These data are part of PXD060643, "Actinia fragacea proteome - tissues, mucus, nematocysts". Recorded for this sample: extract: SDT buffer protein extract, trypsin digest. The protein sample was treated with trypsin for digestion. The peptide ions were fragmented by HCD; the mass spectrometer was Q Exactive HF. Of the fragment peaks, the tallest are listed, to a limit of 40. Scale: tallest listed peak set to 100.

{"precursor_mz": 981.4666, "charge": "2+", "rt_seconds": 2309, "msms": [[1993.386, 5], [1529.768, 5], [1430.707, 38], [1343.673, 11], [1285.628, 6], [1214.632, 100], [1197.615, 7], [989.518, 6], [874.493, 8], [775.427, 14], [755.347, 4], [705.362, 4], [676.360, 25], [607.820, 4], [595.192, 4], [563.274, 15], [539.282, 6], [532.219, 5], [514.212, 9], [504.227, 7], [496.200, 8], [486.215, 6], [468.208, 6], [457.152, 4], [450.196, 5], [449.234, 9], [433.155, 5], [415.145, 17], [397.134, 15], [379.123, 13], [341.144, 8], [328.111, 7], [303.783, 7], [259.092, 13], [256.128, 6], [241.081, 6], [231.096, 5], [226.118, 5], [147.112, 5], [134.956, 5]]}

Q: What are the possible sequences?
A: EESSVSEPQDVVLNSTNK
Estimated confidence: very strong
Close rivals: none close

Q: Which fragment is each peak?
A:
* 147.11 = y1
* 226.12 = int. PQ
* 231.10 = a2
* 241.08 = b2-H2O
* 259.09 = b2
* 328.11 = b3-H2O
* 341.14 = int. PQD
* 415.15 = b4-H2O
* 433.16 = b4
* 449.23 = y4
* 504.23 = a5
* 514.21 = b5-H2O
* 532.22 = b5
* 539.28 = int. PQDVV
* 563.27 = y5
* 607.82 = y11(2+)
* 676.36 = y6
* 775.43 = y7
* 874.49 = y8
* 989.52 = y9
* 1197.62 = y11-NH3
* 1214.63 = y11
* 1343.67 = y12
* 1430.71 = y13
* 1529.77 = y14

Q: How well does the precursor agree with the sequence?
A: A theoretical m/z of 981.4685 puts the error at -2.0 ppm.

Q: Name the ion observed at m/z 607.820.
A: The peak at m/z 607.820 comes from y11(2+), that is, the last 11 residues (PQDVVLNSTNK), charge 2+.

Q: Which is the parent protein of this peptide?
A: La-related protein 1B-like (LOC116291868, A0A6P8HJB4, Actinia tenebrosa), residues 17 to 34.

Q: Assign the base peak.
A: m/z 1214.632 is assigned as y11, that is, the last 11 residues (PQDVVLNSTNK), charge 1+.